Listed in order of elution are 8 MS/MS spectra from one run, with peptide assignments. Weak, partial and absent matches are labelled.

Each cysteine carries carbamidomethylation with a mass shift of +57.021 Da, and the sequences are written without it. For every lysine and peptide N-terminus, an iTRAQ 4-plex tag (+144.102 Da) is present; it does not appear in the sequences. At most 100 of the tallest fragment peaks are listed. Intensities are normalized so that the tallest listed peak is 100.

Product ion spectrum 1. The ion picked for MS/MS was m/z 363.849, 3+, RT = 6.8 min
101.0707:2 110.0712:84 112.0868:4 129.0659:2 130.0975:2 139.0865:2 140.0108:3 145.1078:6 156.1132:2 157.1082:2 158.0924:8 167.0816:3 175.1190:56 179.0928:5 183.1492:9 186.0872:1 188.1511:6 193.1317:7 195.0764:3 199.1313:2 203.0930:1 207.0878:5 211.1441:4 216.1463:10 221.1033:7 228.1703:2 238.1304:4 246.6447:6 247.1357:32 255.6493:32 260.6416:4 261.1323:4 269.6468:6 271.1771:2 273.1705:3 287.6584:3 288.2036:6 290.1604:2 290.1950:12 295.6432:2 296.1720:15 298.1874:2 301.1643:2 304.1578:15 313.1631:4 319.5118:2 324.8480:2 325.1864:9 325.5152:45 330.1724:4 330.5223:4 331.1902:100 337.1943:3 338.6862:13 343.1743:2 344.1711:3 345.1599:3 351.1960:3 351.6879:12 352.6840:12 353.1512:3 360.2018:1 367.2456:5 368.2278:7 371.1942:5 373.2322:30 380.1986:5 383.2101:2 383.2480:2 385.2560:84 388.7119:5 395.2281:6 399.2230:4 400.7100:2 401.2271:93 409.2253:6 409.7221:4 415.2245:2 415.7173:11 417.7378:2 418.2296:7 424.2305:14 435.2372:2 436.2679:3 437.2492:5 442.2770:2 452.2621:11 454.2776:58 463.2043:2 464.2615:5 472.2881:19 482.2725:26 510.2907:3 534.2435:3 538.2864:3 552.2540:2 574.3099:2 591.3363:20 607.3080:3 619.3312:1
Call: AGQHS(+79.97)PLR (high)
From protein: Sentrin-specific protease 3 (SENP3, Q9H4L4); Order not shown by the fragments: none
Assigned peaks: 175.1190 (y1) | 288.2036 (y2) | 385.2560 (y3) | 193.1317 (y3²⁺) | 552.2540 (y4) | 345.1599 (y5²⁺) | 216.1463 (b1) | 273.1705 (b2) | 401.2271 (b3) | 538.2864 (b4) | 269.6468 (b4²⁺) | 157.1082 (y1-H2O) | 158.0924 (y1-NH3) | 271.1771 (y2-NH3) | 367.2456 (y3-H2O) | 368.2278 (y3-NH3) | 454.2776 (y4-H3PO4) | 534.2435 (y4-H2O) | 591.3363 (y5-H3PO4) | 296.1720 (y5-H3PO4²⁺) | 360.2018 (y6-H3PO4²⁺) | 388.7119 (y7-H3PO4²⁺) | 260.6416 (b4-H2O²⁺) | 261.1323 (b4-NH3²⁺) | 607.3080 (b5-H3PO4) | 304.1578 (b5-H3PO4²⁺) | 352.6840 (b6-H3PO4²⁺) | 409.2253 (b7-H3PO4²⁺) | 188.1511 (a1) | 373.2322 (a3) | 510.2907 (a4) | 331.1902 (precursor-H3PO4³⁺) | 183.1492 (internal-PL-CO) | 186.0872 (internal-GQ) | 211.1441 (internal-PL) | 101.0707 (imm(Q)) | 110.0712 (imm(H)) | 112.0868 (imm(R-NH3)) | 145.1078 (tag ion) | 409.7221 (b7-H3PO4²⁺ isotope)

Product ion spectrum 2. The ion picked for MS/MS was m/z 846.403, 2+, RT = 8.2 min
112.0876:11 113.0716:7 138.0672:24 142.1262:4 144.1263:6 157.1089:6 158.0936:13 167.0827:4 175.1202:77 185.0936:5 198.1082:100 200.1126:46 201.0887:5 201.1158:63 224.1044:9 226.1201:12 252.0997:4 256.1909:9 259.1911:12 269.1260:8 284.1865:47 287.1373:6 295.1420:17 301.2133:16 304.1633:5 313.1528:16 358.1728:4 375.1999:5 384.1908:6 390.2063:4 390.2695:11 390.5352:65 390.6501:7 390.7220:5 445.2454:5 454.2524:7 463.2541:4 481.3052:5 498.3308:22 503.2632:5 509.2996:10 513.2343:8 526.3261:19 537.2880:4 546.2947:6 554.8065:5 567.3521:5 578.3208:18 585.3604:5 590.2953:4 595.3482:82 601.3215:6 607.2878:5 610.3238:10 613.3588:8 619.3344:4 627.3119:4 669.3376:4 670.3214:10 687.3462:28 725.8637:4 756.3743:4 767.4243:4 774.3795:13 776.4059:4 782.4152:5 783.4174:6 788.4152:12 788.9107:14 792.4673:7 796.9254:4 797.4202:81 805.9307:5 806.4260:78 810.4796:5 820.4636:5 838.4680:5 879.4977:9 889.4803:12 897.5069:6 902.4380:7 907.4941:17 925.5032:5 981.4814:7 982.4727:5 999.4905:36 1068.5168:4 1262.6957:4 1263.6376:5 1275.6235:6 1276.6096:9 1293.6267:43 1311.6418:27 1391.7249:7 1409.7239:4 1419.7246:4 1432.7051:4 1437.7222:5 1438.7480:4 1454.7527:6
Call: RPQS(+79.97)PGASPSQAER (high)
From protein: Msx2-interacting protein (SPEN, Q96T58); Order not shown by the fragments: P2-Q3, G6-A7
Assigned peaks: 175.1202 (y1) | 304.1633 (y2) | 375.1999 (y3) | 503.2632 (y4) | 590.2953 (y5) | 687.3462 (y6) | 774.3795 (y7) | 902.4380 (y9) | 999.4905 (y10) | 301.2133 (b1) | 526.3261 (b3) | 157.1089 (y1-H2O) | 158.0936 (y1-NH3) | 287.1373 (y2-NH3) | 358.1728 (y3-NH3) | 669.3376 (y6-H2O) | 670.3214 (y6-NH3) | 756.3743 (y7-H2O) | 981.4814 (y10-H2O) | 982.4727 (y10-NH3) | 1068.5168 (y11-H3PO4) | 1293.6267 (y13-H3PO4) | 509.2996 (b3-NH3) | 595.3482 (b4-H3PO4) | 820.4636 (b7-H3PO4) | 907.4941 (b8-H3PO4) | 454.2524 (b8-H3PO4²⁺) | 546.2947 (b10-H3PO4²⁺) | 610.3238 (b11-H3PO4²⁺) | 1419.7246 (b13-H3PO4) | 498.3308 (a3) | 797.4202 (precursor-H3PO4²⁺) | 226.1201 (internal-PGA) | 295.1420 (internal-PSQ-H2O) | 313.1528 (internal-PSQ) | 384.1908 (internal-PSQA) | 513.2343 (internal-PSQAE) | 112.0876 (imm(R-NH3))

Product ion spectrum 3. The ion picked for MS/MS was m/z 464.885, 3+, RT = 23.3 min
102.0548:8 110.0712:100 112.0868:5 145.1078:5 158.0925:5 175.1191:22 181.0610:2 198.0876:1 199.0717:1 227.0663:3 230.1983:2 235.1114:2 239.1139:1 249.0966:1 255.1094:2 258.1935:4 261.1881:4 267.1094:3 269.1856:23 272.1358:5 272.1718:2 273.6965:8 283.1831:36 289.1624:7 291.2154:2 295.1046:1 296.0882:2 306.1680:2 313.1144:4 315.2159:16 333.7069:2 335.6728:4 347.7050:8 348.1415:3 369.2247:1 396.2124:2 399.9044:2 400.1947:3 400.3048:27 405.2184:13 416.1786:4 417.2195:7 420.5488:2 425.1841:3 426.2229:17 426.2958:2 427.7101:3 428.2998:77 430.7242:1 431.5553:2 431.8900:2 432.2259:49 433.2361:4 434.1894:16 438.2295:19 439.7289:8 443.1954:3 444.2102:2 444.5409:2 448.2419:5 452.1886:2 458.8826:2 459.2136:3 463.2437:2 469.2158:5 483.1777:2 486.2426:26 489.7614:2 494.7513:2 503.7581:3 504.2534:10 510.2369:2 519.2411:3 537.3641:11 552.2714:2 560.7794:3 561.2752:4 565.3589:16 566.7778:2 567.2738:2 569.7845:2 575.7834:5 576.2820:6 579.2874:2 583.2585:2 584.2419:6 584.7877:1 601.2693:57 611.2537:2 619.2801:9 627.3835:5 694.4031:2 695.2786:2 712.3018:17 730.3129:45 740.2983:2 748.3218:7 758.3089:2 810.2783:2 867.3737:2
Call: LGIHEDS(+79.97)QNR (high)
From protein: Heat shock protein HSP 90-alpha (HSP90AA1, P07900); Order not shown by the fragments: none
Assigned peaks: 175.1191 (y1) | 289.1624 (y2) | 417.2195 (y3) | 483.1777 (y7²⁺) | 258.1935 (b1) | 315.2159 (b2) | 428.2998 (b3) | 565.3589 (b4) | 283.1831 (b4²⁺) | 694.4031 (b5) | 347.7050 (b5²⁺) | 405.2184 (b6²⁺) | 158.0925 (y1-NH3) | 272.1358 (y2-NH3) | 400.1947 (y3-NH3) | 486.2426 (y4-H3PO4) | 601.2693 (y5-H3PO4) | 730.3129 (y6-H3PO4) | 810.2783 (y6-H2O) | 867.3737 (y7-H3PO4) | 434.1894 (y7-H3PO4²⁺) | 519.2411 (y9-H3PO4²⁺) | 396.2124 (b6-H2O²⁺) | 439.7289 (b7-H3PO4²⁺) | 503.7581 (b8-H3PO4²⁺) | 560.7794 (b9-H3PO4²⁺) | 230.1983 (a1) | 400.3048 (a3) | 537.3641 (a4) | 432.2259 (precursor-H3PO4³⁺) | 458.8826 (precursor-H2O³⁺) | 459.2136 (precursor-NH3³⁺) | 239.1139 (internal-HE-CO) | 249.0966 (internal-HE-H2O) | 267.1094 (internal-HE) | 102.0548 (imm(E)) | 110.0712 (imm(H)) | 112.0868 (imm(R-NH3)) | 145.1078 (tag ion)

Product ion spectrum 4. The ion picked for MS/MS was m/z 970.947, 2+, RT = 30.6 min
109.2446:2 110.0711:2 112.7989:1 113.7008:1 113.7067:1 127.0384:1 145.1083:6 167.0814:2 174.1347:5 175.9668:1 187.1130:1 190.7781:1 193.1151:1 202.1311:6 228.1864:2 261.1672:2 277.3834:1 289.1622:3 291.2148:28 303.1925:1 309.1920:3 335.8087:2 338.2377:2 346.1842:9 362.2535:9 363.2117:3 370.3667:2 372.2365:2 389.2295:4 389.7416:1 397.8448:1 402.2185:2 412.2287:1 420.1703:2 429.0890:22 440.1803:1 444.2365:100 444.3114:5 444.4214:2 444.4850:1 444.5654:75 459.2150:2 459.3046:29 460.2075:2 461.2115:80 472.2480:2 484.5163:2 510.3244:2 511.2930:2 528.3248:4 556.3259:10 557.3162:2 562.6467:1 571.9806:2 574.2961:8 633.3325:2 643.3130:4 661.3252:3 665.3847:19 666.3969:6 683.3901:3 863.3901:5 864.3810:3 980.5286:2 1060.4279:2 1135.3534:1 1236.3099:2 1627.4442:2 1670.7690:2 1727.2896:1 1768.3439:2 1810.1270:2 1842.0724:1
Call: GSGDISSDSIDHS(+79.97)PAK (fairly high) / GSGDISSDS(+79.97)IDHSPAK (very low)
From protein: Histone-lysine N-methyltransferase SUV39H2 (SUV39H2, Q9H5I1); Order not shown by the fragments: S7-D8, S9-S13
Assigned peaks for the leading candidate: 291.2148 (y1) | 362.2535 (y2) | 459.3046 (y3) | 202.1311 (b1) | 289.1622 (b2) | 346.1842 (b3) | 461.2115 (b4) | 574.2961 (b5) | 661.3252 (b6) | 863.3901 (b8) | 528.3248 (y4-H3PO4) | 665.3847 (y5-H3PO4) | 980.5286 (y8-H3PO4) | 643.3130 (b6-H2O) | 174.1347 (a1) | 261.1672 (a2) | 633.3325 (a6) | 110.0711 (imm(H)) | 145.1083 (tag ion) | 666.3969 (y5-H3PO4 isotope) | 864.3810 (b8 isotope)

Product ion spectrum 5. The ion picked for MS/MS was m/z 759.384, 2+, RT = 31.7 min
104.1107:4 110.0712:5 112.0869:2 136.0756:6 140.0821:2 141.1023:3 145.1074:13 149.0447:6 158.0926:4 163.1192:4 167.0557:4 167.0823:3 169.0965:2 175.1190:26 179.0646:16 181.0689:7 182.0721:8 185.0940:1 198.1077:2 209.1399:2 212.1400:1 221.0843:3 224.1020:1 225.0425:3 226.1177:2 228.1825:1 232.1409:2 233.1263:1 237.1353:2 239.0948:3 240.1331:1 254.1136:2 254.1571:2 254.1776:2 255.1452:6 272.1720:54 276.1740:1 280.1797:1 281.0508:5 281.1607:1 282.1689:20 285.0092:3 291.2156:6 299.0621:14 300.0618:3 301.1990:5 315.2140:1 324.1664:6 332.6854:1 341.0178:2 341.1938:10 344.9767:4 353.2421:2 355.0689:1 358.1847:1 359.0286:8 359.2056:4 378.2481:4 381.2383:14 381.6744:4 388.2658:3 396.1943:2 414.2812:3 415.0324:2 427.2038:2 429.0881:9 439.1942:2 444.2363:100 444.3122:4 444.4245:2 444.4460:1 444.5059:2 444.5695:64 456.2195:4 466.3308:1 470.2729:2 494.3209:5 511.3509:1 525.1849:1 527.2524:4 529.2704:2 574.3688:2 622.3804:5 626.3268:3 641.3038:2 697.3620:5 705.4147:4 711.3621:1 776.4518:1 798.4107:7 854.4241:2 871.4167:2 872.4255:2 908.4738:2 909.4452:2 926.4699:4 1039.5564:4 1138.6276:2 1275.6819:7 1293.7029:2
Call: HVLQTAVADS(+79.97)PR (high)
From protein: Treslin (TICRR, Q7Z2Z1); Order not shown by the fragments: T5-S10
Assigned peaks: 175.1190 (y1) | 272.1720 (y2) | 282.1689 (b1) | 381.2383 (b2) | 494.3209 (b3) | 622.3804 (b4) | 158.0926 (y1-NH3) | 254.1571 (y2-H2O) | 255.1452 (y2-NH3) | 341.1938 (y3-H3PO4) | 456.2195 (y4-H3PO4) | 527.2524 (y5-H3PO4) | 626.3268 (y6-H3PO4) | 697.3620 (y7-H3PO4) | 798.4107 (y8-H3PO4) | 926.4699 (y9-H3PO4) | 1039.5564 (y10-H3PO4) | 1138.6276 (y11-H3PO4) | 705.4147 (b5-H2O) | 776.4518 (b6-H2O) | 353.2421 (a2) | 466.3308 (a3) | 110.0712 (imm(H)) | 112.0869 (imm(R-NH3)) | 145.1074 (tag ion)

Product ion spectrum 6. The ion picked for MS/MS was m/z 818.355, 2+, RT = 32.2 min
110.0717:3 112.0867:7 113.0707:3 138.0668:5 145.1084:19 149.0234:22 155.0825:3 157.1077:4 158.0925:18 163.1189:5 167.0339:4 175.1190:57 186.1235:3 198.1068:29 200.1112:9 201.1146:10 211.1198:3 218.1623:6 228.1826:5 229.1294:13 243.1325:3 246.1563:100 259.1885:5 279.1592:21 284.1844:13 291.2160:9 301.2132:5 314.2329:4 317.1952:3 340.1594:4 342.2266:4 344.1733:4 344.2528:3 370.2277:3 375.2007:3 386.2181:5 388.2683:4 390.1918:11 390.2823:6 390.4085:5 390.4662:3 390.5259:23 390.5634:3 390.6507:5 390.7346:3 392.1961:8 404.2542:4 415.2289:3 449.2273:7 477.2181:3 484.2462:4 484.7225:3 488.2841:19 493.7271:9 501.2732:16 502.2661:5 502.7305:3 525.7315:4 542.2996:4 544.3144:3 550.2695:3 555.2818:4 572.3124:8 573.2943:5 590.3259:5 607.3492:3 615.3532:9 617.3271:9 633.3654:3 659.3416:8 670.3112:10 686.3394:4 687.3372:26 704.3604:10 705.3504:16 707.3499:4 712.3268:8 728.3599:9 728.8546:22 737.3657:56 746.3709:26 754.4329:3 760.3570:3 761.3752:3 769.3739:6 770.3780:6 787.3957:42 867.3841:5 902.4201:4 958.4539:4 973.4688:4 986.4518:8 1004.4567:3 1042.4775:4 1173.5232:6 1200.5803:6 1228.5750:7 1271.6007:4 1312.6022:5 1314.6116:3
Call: RMS(+79.97)ADM(+15.99)SEIEAR (low) / RMSADM(+15.99)S(+79.97)EIEAR (low)
From protein: Mitogen-activated protein kinase kinase kinase 7 (MAP3K7, O43318)
Assigned peaks for the leading candidate: 175.1190 (y1) | 246.1563 (y2) | 375.2007 (y3) | 488.2841 (y4) | 617.3271 (y5) | 704.3604 (y6) | 301.2132 (b1) | 157.1077 (y1-H2O) | 158.0925 (y1-NH3) | 229.1294 (y2-NH3) | 686.3394 (y6-H2O) | 344.1733 (y6-NH3²⁺) | 787.3957 (y7-CH4SO) | 902.4201 (y8-CH4SO) | 973.4688 (y9-CH4SO) | 415.2289 (b2-NH3) | 501.2732 (b3-H3PO4) | 572.3124 (b4-H3PO4) | 687.3372 (b5-H3PO4) | 525.7315 (b8-H3PO4²⁺) | 404.2542 (a2) | 769.3739 (precursor-H3PO4²⁺) | 112.0867 (imm(R-NH3)) | 145.1084 (tag ion)

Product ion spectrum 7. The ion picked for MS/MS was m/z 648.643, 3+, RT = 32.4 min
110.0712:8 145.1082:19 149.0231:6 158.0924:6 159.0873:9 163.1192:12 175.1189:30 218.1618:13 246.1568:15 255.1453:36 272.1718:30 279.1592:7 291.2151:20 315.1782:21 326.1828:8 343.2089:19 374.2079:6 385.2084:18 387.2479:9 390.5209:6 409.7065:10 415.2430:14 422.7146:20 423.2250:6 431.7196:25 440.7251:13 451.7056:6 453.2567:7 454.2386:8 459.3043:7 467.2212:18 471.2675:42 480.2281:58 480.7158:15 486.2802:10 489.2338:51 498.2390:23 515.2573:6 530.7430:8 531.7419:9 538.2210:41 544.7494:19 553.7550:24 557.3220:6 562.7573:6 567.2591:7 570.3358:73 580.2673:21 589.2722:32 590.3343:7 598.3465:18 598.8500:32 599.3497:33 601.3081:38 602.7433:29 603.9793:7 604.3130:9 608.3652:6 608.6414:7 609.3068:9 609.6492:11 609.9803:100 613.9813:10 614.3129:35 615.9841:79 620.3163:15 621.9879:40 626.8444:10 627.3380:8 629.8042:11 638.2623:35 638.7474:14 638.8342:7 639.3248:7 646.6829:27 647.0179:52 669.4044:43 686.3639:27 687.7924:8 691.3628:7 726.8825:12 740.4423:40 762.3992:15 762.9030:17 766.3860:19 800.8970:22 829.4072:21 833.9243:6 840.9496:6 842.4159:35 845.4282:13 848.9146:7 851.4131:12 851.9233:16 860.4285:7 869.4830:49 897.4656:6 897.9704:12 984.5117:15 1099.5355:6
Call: TS(+79.97)CKDDEAVVQAPR (fairly high)
From protein: Nuclear pore complex protein Nup214 (NUP214, P35658); Order not shown by the fragments: C3-K4
Assigned peaks: 175.1189 (y1) | 272.1718 (y2) | 343.2089 (y3) | 471.2675 (y4) | 570.3358 (y5) | 669.4044 (y6) | 740.4423 (y7) | 869.4830 (y8) | 984.5117 (y9) | 1099.5355 (y10) | 766.3860 (y12²⁺) | 246.1568 (b1) | 538.2210 (b6²⁺) | 602.7433 (b7²⁺) | 638.2623 (b8²⁺) | 687.7924 (b9²⁺) | 158.0924 (y1-NH3) | 255.1453 (y2-NH3) | 326.1828 (y3-NH3) | 453.2567 (y4-H2O) | 454.2386 (y4-NH3) | 800.8970 (y13-H3PO4²⁺) | 315.1782 (b2-H3PO4) | 374.2079 (b4-H3PO4²⁺) | 431.7196 (b5-H3PO4²⁺) | 489.2338 (b6-H3PO4²⁺) | 553.7550 (b7-H3PO4²⁺) | 589.2722 (b8-H3PO4²⁺) | 218.1618 (a1) | 615.9841 (precursor-H3PO4³⁺) | 145.1082 (tag ion)

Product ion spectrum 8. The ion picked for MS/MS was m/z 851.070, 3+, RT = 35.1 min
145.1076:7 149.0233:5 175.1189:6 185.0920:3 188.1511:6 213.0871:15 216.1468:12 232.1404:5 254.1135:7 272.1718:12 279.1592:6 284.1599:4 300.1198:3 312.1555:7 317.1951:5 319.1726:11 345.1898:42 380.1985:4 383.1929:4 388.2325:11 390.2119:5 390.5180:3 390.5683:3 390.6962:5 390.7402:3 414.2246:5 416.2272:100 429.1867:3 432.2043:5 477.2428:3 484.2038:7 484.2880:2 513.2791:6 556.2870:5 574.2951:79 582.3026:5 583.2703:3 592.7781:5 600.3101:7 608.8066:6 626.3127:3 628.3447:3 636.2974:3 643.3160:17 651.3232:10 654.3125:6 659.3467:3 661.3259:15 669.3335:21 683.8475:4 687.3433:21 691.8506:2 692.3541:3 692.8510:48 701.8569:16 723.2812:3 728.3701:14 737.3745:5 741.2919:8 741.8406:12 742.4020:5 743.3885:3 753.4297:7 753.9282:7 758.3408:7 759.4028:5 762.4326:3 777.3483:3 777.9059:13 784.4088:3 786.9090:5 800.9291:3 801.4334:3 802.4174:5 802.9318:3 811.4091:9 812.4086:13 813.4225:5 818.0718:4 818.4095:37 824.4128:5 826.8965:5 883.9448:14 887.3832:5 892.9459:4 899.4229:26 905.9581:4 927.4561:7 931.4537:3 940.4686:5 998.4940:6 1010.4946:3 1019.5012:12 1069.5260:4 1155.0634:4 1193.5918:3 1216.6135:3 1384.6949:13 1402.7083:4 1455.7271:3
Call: AEAPSSPDVAPAGKEDS(+79.97)PSASGR (high)
From protein: PHD and RING finger domain-containing protein 1 (PHRF1, Q9P1Y6); Order not shown by the fragments: P7-D8, P11-D16
Assigned peaks: 175.1189 (y1) | 232.1404 (y2) | 319.1726 (y3) | 390.2119 (y4) | 477.2428 (y5) | 574.2951 (y6) | 741.2919 (y7) | 741.8406 (y13²⁺) | 826.8965 (y15²⁺) | 216.1468 (b1) | 345.1898 (b2) | 416.2272 (b3) | 513.2791 (b4) | 600.3101 (b5) | 687.3433 (b6) | 899.4229 (b8) | 998.4940 (b9) | 1069.5260 (b10) | 905.9581 (b16²⁺) | 556.2870 (y6-H2O) | 643.3160 (y7-H3PO4) | 723.2812 (y7-H2O) | 758.3408 (y8-H3PO4) | 887.3832 (y9-H3PO4) | 1216.6135 (y11-H3PO4) | 608.8066 (y11-H3PO4²⁺) | 1384.6949 (y13-H3PO4) | 692.8510 (y13-H3PO4²⁺) | 1455.7271 (y14-H3PO4) | 728.3701 (y14-H3PO4²⁺) | 777.9059 (y15-H3PO4²⁺) | 883.9448 (y17-H3PO4²⁺) | 927.4561 (y18-H3PO4²⁺) | 1019.5012 (y20-H3PO4²⁺) | 582.3026 (b5-H2O) | 669.3335 (b6-H2O) | 940.4686 (b17-H3PO4²⁺) | 188.1511 (a1) | 317.1951 (a2) | 388.2325 (a3) | 659.3467 (a6) | 818.4095 (precursor-H3PO4³⁺) | 185.0920 (internal-PS) | 213.0871 (internal-PD) | 300.1198 (internal-SPD) | 312.1555 (internal-PDV) | 383.1929 (internal-PDVA) | 484.2038 (internal-PSSPD) | 583.2703 (internal-PSSPDV) | 145.1076 (tag ion)

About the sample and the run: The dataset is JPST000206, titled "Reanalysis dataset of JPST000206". Sample source (organism): Homo sapiens. Recorded for this sample: strain: HCT116; material: cells; extract: IMAC phosphopeptide enrichment; itraq mix: metastatic clone (116, 117) and non-metastatic parent clone (114, 115). The digesting enzyme was trypsin. Data acquired on LTQ Orbitrap Velos.